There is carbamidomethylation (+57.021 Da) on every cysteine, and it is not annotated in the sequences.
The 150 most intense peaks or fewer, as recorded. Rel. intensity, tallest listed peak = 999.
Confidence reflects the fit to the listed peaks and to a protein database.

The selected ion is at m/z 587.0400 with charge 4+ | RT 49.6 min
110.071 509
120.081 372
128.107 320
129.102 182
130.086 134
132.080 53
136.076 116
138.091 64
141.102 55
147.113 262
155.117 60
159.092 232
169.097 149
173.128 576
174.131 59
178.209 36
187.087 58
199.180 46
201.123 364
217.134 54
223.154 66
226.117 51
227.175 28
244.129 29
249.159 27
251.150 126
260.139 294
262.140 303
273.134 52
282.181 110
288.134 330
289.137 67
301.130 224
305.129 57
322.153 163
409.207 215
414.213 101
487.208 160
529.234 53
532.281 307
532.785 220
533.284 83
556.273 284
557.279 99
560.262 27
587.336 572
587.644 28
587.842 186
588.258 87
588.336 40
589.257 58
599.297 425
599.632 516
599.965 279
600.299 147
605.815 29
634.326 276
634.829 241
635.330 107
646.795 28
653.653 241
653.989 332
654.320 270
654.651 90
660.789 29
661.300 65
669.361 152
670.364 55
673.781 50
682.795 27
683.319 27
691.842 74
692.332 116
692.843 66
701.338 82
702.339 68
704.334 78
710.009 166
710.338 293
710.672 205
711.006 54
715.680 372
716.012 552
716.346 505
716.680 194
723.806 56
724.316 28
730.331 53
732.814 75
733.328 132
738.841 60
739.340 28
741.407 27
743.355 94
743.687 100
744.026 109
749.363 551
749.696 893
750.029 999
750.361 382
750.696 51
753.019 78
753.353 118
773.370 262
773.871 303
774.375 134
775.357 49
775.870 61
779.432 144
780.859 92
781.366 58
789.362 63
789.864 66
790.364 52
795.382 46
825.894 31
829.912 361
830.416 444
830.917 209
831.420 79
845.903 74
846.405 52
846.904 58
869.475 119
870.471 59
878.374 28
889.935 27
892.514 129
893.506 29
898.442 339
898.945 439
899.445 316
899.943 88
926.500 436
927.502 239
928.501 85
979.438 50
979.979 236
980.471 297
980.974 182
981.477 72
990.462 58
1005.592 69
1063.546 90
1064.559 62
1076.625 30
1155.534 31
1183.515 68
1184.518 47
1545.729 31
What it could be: {"VTWYHLYDGFHGSIIFFDK": "high, 99%"}
Modified residues: none; Intensity explained: 77%; Bonds covered: 17 of 18; Observed mass: 2344.131 Da
Peaks accounted for: 110.071 (immonium H) | 120.081 (immonium F) | 129.102 (y1-18) | 130.086 (y1-17) | 136.076 (immonium Y) | 147.113 (y1) | 159.092 (immonium W) | 173.128 (a2) | 174.131 (a2 13C) | 199.180 (internal-II-28) | 201.123 (b2) | 223.154 (internal-HL-28) | 227.175 (internal-II) | 244.129 (y2-18) | 251.150 (internal-HL) | 260.139 (internal-TW-28) | 262.140 (y2) | 273.134 (internal-YH-28) | 288.134 (internal-TW) | 289.137 (internal-TW 13C) | 301.130 (internal-YH) | 409.207 (y3) | 414.213 (internal-YHL) | 487.208 (internal-WYH) | 529.234 (internal-HLYD) | 532.281 (y9^2+) | 532.785 (y9^2+ 13C) | 533.284 (y9^2+ 13C2) | 556.273 (y4) | 557.279 (y4 13C) | 588.258 (internal-TWYH) | 589.257 (internal-TWYH 13C) | 599.297 (y15^3+) | 599.632 (y15^3+ 13C) | 599.965 (y15^3+ 13C2) | 600.299 (internal-WYHL) | 605.815 (y10^2+) | 634.326 (y11^2+) | 634.829 (y11^2+ 13C) | 635.330 (y11^2+ 13C2) | 653.653 (y16^3+) | 653.989 (y16^3+ 13C) | 654.320 (y16^3+ 13C2) | 654.651 (y16^3+ 13C3) | 669.361 (y5) | 670.364 (y5 13C) | 683.319 (y12-17^2+) | 691.842 (y12^2+) | 692.332 (y12^2+ 13C) | 692.843 (y12^2+ 13C2) | 715.680 (y17^3+) | 716.012 (y17^3+ 13C) | 716.346 (y17^3+ 13C2) | 716.680 (y17^3+ 13C3) | 738.841 (b12^2+) | 739.340 (b12^2+ 13C) | 749.363 (y18^3+) | 749.696 (y18^3+ 13C) | 750.029 (y18^3+ 13C2) | 750.361 (y18^3+ 13C3) | 773.370 (y13^2+) | 773.871 (y13^2+ 13C) | 774.375 (y13^2+ 13C2) | 829.912 (y14^2+) | 830.416 (y14^2+ 13C) | 830.917 (y14^2+ 13C2) | 831.420 (y14^2+ 13C3) | 869.475 (y7) | 870.471 (y7 13C) | 889.935 (y15-17^2+) | 898.442 (y15^2+) | 898.945 (y15^2+ 13C) | 899.445 (y15^2+ 13C2) | 899.943 (y15^2+ 13C3) | 926.500 (y8) | 927.502 (y8 13C) | 928.501 (y8 13C2) | 979.979 (y16^2+) | 980.471 (y16^2+ 13C) | 980.974 (y16^2+ 13C2) | 981.477 (y16^2+ 13C3) | 1063.546 (y9) | 1064.559 (y9 13C) | 1545.729 (y13)

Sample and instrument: Recorded for this sample: run type: standard; material: synthetic tryptic peptide pool. Instrument and fragmentation method: Orbitrap Fusion ETD, HCD. Material: synthetic peptides.